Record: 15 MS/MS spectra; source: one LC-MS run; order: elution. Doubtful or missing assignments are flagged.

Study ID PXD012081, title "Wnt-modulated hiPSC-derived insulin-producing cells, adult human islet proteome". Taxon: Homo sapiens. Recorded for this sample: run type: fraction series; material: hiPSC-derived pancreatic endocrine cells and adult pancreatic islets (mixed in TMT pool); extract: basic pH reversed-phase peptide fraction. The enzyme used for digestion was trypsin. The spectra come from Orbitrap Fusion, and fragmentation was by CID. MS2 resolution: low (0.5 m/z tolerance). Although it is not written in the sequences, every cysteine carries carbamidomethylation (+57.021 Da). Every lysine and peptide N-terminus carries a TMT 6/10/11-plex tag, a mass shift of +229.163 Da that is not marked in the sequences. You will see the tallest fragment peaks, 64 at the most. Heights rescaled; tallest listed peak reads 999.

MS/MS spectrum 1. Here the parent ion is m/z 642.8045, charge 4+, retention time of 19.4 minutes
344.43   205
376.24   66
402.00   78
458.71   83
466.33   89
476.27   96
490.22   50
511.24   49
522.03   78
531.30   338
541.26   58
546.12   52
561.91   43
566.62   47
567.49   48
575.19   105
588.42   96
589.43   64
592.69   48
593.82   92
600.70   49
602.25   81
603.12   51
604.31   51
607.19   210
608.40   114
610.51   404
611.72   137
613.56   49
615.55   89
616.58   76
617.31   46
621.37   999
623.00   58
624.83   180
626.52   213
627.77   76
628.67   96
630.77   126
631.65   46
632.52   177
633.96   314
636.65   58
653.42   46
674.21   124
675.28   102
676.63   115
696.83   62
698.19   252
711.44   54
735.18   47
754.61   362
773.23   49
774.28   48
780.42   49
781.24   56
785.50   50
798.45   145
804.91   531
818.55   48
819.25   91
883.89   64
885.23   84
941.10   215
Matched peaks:
344.43 → y5^2
466.33 → y7^2
476.27 → b2
588.42 → y9^2
632.52 → b7^2
696.83 → b8^2
698.19 → y15^3
754.61 → b9^2
819.25 → b10^2
941.10 → b12^2
Top hit: MDKEEGDEDEEDEVQRR with an M+1 precursor
Confidence: 0.98
Close rivals: none close
Protein match: N-acetyl-beta-glucosaminyl-glycoprotein 4-beta-N-acetylgalactosaminyltransferase 1 (B4GALNT4, Q76KP1)
Position in protein: 408-424
Observed mass: 2567.189 Da (M+1 peak)

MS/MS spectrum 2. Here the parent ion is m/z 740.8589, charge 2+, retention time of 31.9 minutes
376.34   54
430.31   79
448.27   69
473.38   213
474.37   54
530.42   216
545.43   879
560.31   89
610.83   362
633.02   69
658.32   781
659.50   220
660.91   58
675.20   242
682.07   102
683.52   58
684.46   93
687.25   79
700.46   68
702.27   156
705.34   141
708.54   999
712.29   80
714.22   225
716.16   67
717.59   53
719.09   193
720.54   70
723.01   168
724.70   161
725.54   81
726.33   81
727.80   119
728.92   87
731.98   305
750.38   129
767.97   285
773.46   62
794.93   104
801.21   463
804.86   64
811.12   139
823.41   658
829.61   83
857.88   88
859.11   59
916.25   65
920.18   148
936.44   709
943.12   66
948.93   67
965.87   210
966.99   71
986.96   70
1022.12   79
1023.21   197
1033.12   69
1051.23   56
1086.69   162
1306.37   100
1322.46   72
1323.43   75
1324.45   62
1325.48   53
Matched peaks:
448.27 → y4
545.43 → y5 or b3
658.32 → y6
659.50 → y6 13C
708.54 → b4
731.98 → parent-H2O^2
773.46 → y7
823.41 → b5
936.44 → y8
Top hit: AEN(deam)YDIPSADR
Confidence: 0.80
Close rivals: something else - 0.20
Observed mass: 1479.703 Da

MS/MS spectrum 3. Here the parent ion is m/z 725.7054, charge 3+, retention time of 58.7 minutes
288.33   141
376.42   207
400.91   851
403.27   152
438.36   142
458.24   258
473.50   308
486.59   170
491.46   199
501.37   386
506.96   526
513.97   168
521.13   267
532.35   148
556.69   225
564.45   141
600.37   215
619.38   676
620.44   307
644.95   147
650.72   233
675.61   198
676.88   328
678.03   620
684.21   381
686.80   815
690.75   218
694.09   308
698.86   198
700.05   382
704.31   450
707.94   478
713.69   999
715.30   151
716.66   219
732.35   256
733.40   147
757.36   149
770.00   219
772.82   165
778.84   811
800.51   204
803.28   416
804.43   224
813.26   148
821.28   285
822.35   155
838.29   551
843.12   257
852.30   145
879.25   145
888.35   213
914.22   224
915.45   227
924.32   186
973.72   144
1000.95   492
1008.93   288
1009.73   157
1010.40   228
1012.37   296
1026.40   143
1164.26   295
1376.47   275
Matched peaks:
288.33 → y2
403.27 → y3
532.35 → y4
600.37 → b3
619.38 → y5
620.44 → y5 13C
678.03 → b11-H2O^2
686.80 → b11^2
713.69 → b12-H2O^2
715.30 → b4
732.35 → y6
733.40 → y6 13C
770.00 → b13-H2O^2
778.84 → b13^2
803.28 → y7
804.43 → y7 13C
915.45 → b6
1000.95 → b17^2
Top hit: EQLDQ(deam)AGSANQALSEDIR
Confidence: 0.45
Close rivals: EQLDQAGSANQALSEDIR with an M+1 precursor - 0.15; EQ(deam)LDQAGSANQALSEDIR - 0.15; EQLDQAGSANQ(deam)ALSEDIR - 0.10; something else - 0.15
The extra dalton could be deamidation or an isotope peak.
Protein match: Rootletin (CROCC, Q5TZA2)
Position in protein: 241-258
Observed mass: 2174.094 Da

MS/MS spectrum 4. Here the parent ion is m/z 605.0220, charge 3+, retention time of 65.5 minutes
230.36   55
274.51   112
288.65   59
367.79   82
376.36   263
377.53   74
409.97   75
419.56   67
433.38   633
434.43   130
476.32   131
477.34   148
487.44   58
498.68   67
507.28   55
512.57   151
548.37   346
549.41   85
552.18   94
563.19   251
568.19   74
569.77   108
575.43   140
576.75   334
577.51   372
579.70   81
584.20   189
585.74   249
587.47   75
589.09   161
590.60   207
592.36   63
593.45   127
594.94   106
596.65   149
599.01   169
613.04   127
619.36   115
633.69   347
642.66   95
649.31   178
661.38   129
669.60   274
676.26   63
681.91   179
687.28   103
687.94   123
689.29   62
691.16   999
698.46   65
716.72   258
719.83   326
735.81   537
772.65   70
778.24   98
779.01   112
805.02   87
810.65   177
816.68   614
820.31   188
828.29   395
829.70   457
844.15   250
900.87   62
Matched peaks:
367.79 → b2^2
376.36 → y1
377.53 → y1 13C
433.38 → y2
434.43 → y2 13C
512.57 → b5^2
548.37 → y3
549.41 → y3 13C
576.75 → b6^2
587.47 → b1
633.69 → b7^2
661.38 → y4
691.16 → b8^2
719.83 → b9^2
Top hit: KFMGTELN(deam)GK
Confidence: 0.98
Close rivals: none close
Protein match: D-3-phosphoglycerate dehydrogenase (PHGDH, O43175)
Position in protein: 137-146
Observed mass: 1812.044 Da

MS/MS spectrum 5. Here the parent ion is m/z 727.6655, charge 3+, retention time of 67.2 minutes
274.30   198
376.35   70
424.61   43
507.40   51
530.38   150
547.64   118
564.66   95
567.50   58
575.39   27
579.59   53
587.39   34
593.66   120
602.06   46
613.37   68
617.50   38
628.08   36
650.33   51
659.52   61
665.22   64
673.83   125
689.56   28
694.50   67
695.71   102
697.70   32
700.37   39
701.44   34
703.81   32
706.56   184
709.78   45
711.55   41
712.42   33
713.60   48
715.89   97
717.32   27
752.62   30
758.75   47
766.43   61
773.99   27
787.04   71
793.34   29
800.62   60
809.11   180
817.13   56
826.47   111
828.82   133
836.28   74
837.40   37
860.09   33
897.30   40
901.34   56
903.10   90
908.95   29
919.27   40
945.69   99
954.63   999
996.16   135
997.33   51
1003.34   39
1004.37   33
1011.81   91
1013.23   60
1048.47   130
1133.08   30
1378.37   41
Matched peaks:
274.30 → y2
530.38 → b3
593.66 → b10^2
650.33 → y5
697.70 → y11^2
766.43 → b12^2
826.47 → y14^2
836.28 → y6
837.40 → y6 13C
901.34 → b8
919.27 → y16^2
945.69 → b15-H2O^2 or b15-NH3^2
954.63 → b15^2
996.16 → y7
997.33 → y7 13C
1048.47 → b9
Top hit: NAN(deam)SLGGGFHCWTCDVR
Confidence: 0.70
Close rivals: N(deam)ANSLGGGFHCWTCDVR - 0.25
Positional isomers that this scan does not fully resolve.
Protein match: Glycine amidinotransferase, mitochondrial (GATM, P50440)
Position in protein: 397-413
Observed mass: 2179.975 Da

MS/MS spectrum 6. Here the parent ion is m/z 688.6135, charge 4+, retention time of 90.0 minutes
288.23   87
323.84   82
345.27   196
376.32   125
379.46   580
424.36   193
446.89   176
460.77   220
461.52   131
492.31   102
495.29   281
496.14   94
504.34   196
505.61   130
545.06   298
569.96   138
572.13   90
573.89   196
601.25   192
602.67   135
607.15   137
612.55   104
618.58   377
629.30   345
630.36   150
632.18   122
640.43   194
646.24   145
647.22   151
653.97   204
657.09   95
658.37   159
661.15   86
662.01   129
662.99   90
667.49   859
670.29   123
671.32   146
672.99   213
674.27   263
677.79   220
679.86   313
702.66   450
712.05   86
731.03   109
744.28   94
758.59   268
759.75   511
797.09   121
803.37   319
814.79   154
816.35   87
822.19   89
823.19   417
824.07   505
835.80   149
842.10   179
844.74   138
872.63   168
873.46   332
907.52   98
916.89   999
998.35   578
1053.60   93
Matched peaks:
288.23 → y2
345.27 → b1
379.46 → b4^2
460.77 → b5^2
492.31 → b2
504.34 → y4
601.25 → y5 or a3
618.58 → b8^2
629.30 → b3
630.36 → b3 13C
803.37 → y19^3
873.46 → y14^2
916.89 → y15^2
998.35 → y16^2
Top hit: N(deam)FHQYSVEGGKETLTPSELR
Confidence: 0.98
Close rivals: none close
Protein match: Protein S100-A14 (S100A14, Q9HCY8)
Position in protein: 28-47
Observed mass: 2750.425 Da

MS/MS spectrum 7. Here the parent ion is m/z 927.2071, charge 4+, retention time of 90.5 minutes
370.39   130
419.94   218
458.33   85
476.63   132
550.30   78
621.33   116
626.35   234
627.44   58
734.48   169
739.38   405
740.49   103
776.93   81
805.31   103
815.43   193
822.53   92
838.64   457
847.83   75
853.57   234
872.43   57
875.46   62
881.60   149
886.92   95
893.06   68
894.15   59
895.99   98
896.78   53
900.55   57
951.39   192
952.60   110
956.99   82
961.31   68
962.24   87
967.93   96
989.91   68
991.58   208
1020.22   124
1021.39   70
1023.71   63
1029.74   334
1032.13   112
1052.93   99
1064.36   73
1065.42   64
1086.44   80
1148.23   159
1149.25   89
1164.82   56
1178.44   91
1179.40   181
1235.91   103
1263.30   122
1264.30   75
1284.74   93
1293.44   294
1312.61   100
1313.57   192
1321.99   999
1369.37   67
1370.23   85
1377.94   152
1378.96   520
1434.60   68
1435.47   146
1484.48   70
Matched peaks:
370.39 → b5^2
419.94 → b6^2
458.33 → b2
550.30 → y4
621.33 → y5
626.35 → b4
627.44 → b4 13C
734.48 → y6
739.38 → b5
740.49 → b5 13C
776.93 → b19^3
805.31 → y7
822.53 → y15^2
838.64 → b6
853.57 → b21^3
881.60 → y24^3
893.06 → b15^2
956.99 → y26^3
961.31 → y17^2
967.93 → b25^3
989.91 → y27^3
991.58 → b26^3
1020.22 → y9
1021.39 → y9 13C
1029.74 → y18^2
1032.13 → b17^2
1052.93 → b28^3
1086.44 → y19^2
1164.82 → b19^2
1179.40 → y21^2
1235.91 → y22^2 or b10
1293.44 → y23^2
1312.61 → y24-H2O^2
1321.99 → y24^2
1434.60 → y26^2
1484.48 → y27^2
Top hit: NNPAIVIIGNNGQIHYDHQN(deam)DGASQALASCQR
Confidence: 0.75
Close rivals: NNPAIVIIGNNGQIHYDHQNDGASQ(deam)ALASCQR - 0.05; NNPAIVIIGNNGQIHYDHQ(deam)NDGASQALASCQR - 0.05
Positional isomers that this scan does not fully resolve.
Protein match: Protein ERGIC-53 (LMAN1, P49257)
Position in protein: 161-192
Observed mass: 3704.799 Da

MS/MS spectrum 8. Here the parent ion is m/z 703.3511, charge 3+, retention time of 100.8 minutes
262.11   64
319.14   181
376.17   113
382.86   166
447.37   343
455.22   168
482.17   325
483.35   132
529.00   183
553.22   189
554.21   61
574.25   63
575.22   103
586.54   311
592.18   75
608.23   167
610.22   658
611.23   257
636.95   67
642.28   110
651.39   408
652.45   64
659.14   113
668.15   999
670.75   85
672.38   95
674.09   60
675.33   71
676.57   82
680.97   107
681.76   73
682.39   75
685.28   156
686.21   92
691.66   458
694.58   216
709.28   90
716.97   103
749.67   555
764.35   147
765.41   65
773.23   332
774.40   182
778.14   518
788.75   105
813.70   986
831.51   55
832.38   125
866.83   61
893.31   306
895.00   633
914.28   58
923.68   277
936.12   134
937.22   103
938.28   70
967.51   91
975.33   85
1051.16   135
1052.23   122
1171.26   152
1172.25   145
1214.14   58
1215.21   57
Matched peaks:
262.11 → y2
319.14 → y3
382.86 → b6^2
447.37 → b7^2
455.22 → b3
482.17 → y4
483.35 → y4 13C
529.00 → b8^2
553.22 → y5
554.21 → y5 13C
586.54 → b9^2
592.18 → y6-H2O
608.23 → y10^2
610.22 → y6
611.23 → y6 13C
651.39 → b5
652.45 → b5 13C
668.15 → b10^2
672.38 → y11^2
749.67 → b11^2
764.35 → b6
765.41 → b6 13C
773.23 → y7
774.40 → y7 13C
778.14 → b12^2 or y13^2
813.70 → b13^2
895.00 → b14^2
923.68 → b15^2
Top hit: GPAPVLEYDYYGAYGSR with an M+1 precursor
Confidence: 0.99
Close rivals: none close
Protein match: Sarcosine dehydrogenase, mitochondrial (SARDH, Q9UL12)
Position in protein: 515-531
Observed mass: 2107.031 Da (M+1 peak)

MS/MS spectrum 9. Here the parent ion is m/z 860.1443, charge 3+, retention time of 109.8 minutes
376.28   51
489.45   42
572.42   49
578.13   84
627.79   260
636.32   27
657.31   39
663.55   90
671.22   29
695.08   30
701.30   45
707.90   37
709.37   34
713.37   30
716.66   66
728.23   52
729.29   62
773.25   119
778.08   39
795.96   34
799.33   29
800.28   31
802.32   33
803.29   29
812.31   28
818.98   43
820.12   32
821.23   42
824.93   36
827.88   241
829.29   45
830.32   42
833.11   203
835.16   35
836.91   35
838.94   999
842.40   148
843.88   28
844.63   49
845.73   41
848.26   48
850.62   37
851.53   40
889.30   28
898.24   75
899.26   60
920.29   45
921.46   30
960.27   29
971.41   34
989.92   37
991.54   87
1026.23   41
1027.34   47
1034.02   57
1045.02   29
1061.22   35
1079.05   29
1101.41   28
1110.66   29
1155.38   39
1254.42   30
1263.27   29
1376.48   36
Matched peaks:
376.28 → y1
636.32 → y3
701.30 → b4
773.25 → y4
802.32 → b5
889.30 → b6
920.29 → y5
921.46 → y5 13C
971.41 → b15^2
1045.02 → b16^2
1110.66 → y17^2
Top hit: QTEITSATQNQLLFHM(ox)LK with an M+1 precursor
Confidence: 0.90
Close rivals: none close
Protein match: Kinesin-like protein KIF21A (KIF21A, Q7Z4S6)
Position in protein: 1071-1088
Observed mass: 2577.411 Da (M+1 peak)

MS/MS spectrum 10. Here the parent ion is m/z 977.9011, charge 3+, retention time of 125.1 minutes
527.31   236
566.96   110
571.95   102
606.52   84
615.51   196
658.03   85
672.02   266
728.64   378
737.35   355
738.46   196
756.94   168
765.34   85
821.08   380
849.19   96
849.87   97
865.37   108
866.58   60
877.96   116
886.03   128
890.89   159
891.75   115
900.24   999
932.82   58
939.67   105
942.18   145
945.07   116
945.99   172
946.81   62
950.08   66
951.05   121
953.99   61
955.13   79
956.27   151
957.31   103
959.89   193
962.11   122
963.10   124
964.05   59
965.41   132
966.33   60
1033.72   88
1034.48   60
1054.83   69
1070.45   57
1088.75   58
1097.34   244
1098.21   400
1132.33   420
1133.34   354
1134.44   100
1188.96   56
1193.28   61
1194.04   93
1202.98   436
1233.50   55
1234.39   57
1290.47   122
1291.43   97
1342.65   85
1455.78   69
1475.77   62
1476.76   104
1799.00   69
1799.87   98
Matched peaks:
527.31 → y5
566.96 → y11^2
571.95 → b6^2
615.51 → b7^2
672.02 → b8^2
728.64 → b9^2
737.35 → y7
756.94 → b10^2
821.08 → b11^2
849.87 → b12^2
865.37 → y8
886.03 → y18-H2O^2
890.89 → b13-H2O^2
900.24 → b13^2
939.67 → b14-H2O^2
959.89 → y19^2
1033.72 → b16^2
1088.75 → b17-H2O^2
1132.33 → y11
1133.34 → y11 13C
1202.98 → b19^2
1233.50 → y12
1290.47 → y13
1291.43 → y13 13C
1342.65 → b8
1455.78 → b9
1475.77 → y15
1799.00 → b13
Top hit: KLQGQESILGQGTPGLQPLPGTPR with an M+1 precursor
Confidence: 0.99
Close rivals: none close
Protein match: Zinc finger protein 268 (ZNF268, Q14587)
Position in protein: 27-50
Observed mass: 2930.681 Da (M+1 peak)

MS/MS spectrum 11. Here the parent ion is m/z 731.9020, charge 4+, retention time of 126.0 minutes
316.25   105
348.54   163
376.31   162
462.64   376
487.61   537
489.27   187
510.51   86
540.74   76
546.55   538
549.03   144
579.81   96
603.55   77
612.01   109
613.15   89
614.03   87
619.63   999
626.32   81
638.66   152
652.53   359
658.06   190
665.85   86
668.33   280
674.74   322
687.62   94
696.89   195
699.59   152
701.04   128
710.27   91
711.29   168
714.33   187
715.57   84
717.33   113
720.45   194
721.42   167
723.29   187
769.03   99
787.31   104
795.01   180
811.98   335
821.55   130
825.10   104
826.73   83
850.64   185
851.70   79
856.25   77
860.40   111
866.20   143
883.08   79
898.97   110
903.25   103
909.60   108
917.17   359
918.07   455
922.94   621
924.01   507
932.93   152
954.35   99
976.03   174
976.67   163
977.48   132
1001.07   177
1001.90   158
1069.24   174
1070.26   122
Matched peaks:
376.31 → y1
546.55 → a3
612.01 → y8^2
674.74 → y15^3
795.01 → b12^2
825.10 → y12^2
932.93 → y14^2
1001.07 → b16^2
Top hit: SEQLTDRSEISLLPSDIDRYK with an M+1 precursor
Confidence: 0.99
Close rivals: none close
Protein match: Glycerol-3-phosphate dehydrogenase, mitochondrial (GPD2, P43304)
Position in protein: 609-629
Observed mass: 2923.579 Da (M+1 peak)

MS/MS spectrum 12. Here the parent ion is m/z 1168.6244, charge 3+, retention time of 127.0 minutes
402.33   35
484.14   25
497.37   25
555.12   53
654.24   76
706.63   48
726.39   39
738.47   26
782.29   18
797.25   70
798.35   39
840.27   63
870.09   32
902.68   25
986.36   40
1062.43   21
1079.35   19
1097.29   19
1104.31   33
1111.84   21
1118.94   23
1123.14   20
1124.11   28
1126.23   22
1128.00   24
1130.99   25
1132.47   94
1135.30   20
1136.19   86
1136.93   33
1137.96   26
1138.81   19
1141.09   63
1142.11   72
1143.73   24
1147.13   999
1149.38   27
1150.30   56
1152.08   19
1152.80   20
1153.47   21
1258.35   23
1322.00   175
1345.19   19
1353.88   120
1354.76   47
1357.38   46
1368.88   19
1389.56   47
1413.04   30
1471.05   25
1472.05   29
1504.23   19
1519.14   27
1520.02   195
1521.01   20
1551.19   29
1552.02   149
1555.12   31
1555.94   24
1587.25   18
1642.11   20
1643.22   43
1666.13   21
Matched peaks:
402.33 → b2
497.37 → y5
726.39 → b5
738.47 → y14^2
797.25 → b6
1062.43 → b9
1123.14 → y21^2
1353.88 → y26^2
1471.05 → b13
1551.19 → y30^2
Top hit: TAPVQAPPAPVIVTETPEPAM(ox)TSGVYRPPGAR with an M+1 precursor
Confidence: 0.70
Close rivals: TAPVQAPPAPVIVTETPEPAMTSGVYRPP(ox)GAR with an M+1 precursor - 0.15; TAPVQAPPAPVIVTETPEP(ox)AMTSGVYRPPGAR with an M+1 precursor - 0.05; something else - 0.10
Positional isomers that this scan does not fully resolve.
Protein match: Protein CDV3 homolog (CDV3, Q9UKY7)
Position in protein: 144-175
Observed mass: 3502.851 Da (M+1 peak)

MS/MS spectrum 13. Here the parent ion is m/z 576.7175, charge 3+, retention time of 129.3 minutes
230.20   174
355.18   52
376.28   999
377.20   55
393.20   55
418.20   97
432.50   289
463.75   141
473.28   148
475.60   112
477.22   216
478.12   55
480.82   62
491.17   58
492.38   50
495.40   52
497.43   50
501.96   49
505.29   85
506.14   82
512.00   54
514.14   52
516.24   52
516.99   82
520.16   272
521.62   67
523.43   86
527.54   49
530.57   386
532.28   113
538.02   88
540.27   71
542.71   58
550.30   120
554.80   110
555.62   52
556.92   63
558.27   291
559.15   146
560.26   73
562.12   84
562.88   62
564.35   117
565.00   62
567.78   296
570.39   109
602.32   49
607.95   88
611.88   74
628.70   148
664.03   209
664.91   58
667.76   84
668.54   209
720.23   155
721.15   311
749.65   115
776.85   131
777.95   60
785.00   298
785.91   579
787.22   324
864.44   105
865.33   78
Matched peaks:
393.20 → b1
497.43 → y4-NH3
530.57 → b5^2
664.03 → b8^2
668.54 → y6
864.44 → y8
Top hit: YIKPVPGLLLR with an M+1 precursor
Confidence: 0.99
Close rivals: none close
Protein match: PDZ domain-containing protein 8 (PDZD8, Q8NEN9)
Position in protein: 47-57
Observed mass: 1727.131 Da (M+1 peak)

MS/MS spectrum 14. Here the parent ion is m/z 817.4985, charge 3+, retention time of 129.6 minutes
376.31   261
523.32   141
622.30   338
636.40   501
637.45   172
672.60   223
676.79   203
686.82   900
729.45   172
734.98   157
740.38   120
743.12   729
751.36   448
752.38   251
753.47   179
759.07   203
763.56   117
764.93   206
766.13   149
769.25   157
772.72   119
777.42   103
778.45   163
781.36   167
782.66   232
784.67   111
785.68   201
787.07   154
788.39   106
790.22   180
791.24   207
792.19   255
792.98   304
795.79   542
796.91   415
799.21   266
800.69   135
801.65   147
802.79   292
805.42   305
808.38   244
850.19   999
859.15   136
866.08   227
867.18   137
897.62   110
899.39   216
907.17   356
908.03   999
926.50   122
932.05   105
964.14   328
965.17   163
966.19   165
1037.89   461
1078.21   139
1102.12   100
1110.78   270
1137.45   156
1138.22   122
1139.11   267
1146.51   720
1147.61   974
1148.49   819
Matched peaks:
376.31 → y1
523.32 → y2
636.40 → y3
637.45 → y3 13C
686.82 → b6^2
743.12 → b7^2
751.36 → y4
752.38 → y4 13C
792.98 → b8^2
850.19 → b9^2
908.03 → b10^2
932.05 → y12^2
964.14 → b11^2
1037.89 → b12^2
1110.78 → b4-H2O
Top hit: KKSPNELVDDLFK with an M+1 precursor
Confidence: 0.80
Close rivals: KKSPN(deam)ELVDDLFK - 0.20
The extra dalton could be deamidation or an isotope peak.
Protein match: NSFL1 cofactor p47 (NSFL1C, Q9UNZ2)
Position in protein: 112-124
Observed mass: 2449.474 Da (M+1 peak)

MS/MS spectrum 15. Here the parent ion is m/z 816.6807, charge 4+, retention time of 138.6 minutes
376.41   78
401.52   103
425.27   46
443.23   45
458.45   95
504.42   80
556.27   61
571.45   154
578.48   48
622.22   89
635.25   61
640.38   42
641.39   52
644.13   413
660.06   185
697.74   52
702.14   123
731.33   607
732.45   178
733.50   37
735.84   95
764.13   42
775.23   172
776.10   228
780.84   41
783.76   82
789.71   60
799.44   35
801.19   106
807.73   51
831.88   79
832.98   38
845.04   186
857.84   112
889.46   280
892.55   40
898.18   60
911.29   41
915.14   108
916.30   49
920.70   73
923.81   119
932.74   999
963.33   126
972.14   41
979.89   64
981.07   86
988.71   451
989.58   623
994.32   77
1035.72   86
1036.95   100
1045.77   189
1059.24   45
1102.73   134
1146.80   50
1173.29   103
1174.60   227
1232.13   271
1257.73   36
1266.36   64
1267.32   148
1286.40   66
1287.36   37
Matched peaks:
504.42 → y2
571.45 → b3
622.22 → y11^3
641.39 → y3
731.33 → b4
732.45 → b4 13C
775.23 → y8^2
801.19 → y4 or b13^2
831.88 → y9^2
845.04 → y18^3
857.84 → b14^2
915.14 → b6
932.74 → y11^2
963.33 → b21^3
988.71 → y12^2
1045.77 → y13^2
1059.24 → b8
1102.73 → y14^2
1173.29 → b9
1174.60 → y16^2 or b17^2
1232.13 → b18^2
1286.40 → b10
1287.36 → b10 13C
Top hit: NNLCPSGSNIISNLFKEDCHQK with an M+1 precursor
Confidence: 0.60
Close rivals: NNLCPSGSNIISN(deam)LFKEDCHQK - 0.30
The extra dalton could be deamidation or an isotope peak.
Protein match: CD81 antigen (CD81, P60033)
Position in protein: 172-193
Observed mass: 3262.694 Da (M+1 peak)